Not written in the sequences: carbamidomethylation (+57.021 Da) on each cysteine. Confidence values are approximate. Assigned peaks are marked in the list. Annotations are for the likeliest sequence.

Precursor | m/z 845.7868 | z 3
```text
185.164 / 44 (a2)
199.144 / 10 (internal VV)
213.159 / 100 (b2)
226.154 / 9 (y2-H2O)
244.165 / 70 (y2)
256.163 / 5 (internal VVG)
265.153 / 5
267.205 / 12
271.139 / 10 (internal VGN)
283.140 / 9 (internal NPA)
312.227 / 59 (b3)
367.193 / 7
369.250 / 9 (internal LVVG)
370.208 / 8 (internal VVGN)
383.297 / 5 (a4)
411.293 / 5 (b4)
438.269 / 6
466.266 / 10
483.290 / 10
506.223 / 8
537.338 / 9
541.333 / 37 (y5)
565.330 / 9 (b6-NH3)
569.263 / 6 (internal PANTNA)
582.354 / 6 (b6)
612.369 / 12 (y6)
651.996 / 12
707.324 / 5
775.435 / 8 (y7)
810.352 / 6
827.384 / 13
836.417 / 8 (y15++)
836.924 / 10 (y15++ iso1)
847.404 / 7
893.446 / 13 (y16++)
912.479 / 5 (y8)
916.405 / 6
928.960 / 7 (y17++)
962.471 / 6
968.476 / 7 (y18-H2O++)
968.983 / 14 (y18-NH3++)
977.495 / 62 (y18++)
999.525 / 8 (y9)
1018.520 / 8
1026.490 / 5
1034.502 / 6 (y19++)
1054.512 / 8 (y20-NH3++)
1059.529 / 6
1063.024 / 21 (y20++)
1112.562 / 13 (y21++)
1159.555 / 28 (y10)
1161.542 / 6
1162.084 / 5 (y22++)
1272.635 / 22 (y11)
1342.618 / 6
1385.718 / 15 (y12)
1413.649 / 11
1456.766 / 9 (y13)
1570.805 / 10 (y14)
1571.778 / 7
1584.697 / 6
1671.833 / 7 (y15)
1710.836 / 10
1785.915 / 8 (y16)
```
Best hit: VLVVGNPANTNALICSHYAPSIPK
Assignment confidence: 0.99
Other possibilities: none
Modifications: only the fixed ones
Formula: C113H183N31O33S
Precursor error: +2.8 ppm
Matched intensity: 79%
Bonds covered: 19 of 23
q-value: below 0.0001
Residues the ladder does not order: V1-L2, P20-I22, P23-K24

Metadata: Species sampled: Nasonia vitripennis. Proteins were proteolysed with trypsin. Instrument of acquisition: Q Exactive HF.